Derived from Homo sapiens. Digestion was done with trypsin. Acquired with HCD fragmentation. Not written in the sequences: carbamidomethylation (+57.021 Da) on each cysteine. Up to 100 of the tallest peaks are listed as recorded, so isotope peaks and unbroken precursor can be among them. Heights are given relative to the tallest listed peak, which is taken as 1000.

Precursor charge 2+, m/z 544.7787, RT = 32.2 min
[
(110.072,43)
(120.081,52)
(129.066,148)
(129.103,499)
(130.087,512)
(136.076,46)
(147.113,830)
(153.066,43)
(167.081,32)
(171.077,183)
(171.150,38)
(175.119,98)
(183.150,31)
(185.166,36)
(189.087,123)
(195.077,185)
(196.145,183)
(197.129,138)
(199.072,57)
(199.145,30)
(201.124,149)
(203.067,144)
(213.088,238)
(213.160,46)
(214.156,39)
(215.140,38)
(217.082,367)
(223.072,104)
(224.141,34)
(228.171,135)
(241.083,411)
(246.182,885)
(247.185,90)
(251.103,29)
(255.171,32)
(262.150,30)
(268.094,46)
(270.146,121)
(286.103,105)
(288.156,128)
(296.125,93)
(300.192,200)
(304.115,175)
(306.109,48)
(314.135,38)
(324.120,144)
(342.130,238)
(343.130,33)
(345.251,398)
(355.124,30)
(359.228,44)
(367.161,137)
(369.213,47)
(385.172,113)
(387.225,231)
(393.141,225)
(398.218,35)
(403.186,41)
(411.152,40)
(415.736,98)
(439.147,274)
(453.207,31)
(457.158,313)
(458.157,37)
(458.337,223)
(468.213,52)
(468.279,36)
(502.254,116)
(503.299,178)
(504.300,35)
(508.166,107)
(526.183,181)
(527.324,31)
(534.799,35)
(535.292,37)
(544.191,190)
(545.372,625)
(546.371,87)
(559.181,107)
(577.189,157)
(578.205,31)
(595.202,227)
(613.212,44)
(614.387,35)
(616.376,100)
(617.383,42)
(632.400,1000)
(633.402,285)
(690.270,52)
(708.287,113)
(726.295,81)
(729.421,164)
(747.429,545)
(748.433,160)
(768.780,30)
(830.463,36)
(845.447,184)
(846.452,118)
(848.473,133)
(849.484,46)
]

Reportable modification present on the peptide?
Yes, report cyclisation to pyroglutamate on the N-terminus.

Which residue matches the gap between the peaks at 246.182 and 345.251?
With a residue mass of 99.068, valine (V) matches the gap of 99.069.

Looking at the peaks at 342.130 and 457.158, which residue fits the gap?
Gap of 115.028 observed, consistent with residue mass 115.027 for aspartate (D).

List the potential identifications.
(pyro)-QETDSSLVVK
P(correct): 0.99

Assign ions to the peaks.
147.11 [y1]; 246.18 [y2]; 345.25 [y3]; 458.34 [y4]; 632.40 [y6]; 747.43 [y7]; 848.47 [y8]; 241.08 [b2]; 342.13 [b3]; 457.16 [b4]; 129.10 [y1-H2O]; 130.09 [y1-NH3]; 228.17 [y2-H2O]; 614.39 [y6-H2O]; 729.42 [y7-H2O]; 830.46 [y8-H2O]; 415.74 [y8-H2O++]; 223.07 [b2-H2O]; 324.12 [b3-H2O]; 439.15 [b4-H2O]; 526.18 [b5-H2O]; 613.21 [b6-H2O]; 726.30 [b7-H2O]; 213.09 [a2]; 314.14 [a3]; 171.15 [internal VV-CO]; 185.17 [internal LV-CO]; 189.09 [internal TD-CO]; 199.07 [internal TD-H2O]; 199.15 [internal VV]; 201.12 [internal SL]; 203.07 [internal DS]; 213.16 [internal LV]; 217.08 [internal TD]; 270.15 [internal SSL-H2O]; 286.10 [internal TDS-H2O]; 288.16 [internal SSL]; 300.19 [internal SLV]; 304.12 [internal TDS]; 387.23 [internal SSLV]; 403.19 [internal DSSL]; 247.19 [y2 iso1]; 343.13 [b3 iso1]; 458.16 [b4 iso1]; 633.40 [y6 iso1]; 748.43 [y7 iso1]; 849.48 [y8 iso1]

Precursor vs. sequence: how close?
m/z calculated: 544.7771. Resulting error: +2.9 ppm.

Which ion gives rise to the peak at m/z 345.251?
Ion: y3. m/z: 345.251. Corresponds to the last 3 residues (VVK), charge 1+.

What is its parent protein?
Box C/D snoRNA protein 1 (ZNHIT6, Q9NWK9), residues 119 to 128.

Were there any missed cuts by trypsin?
No.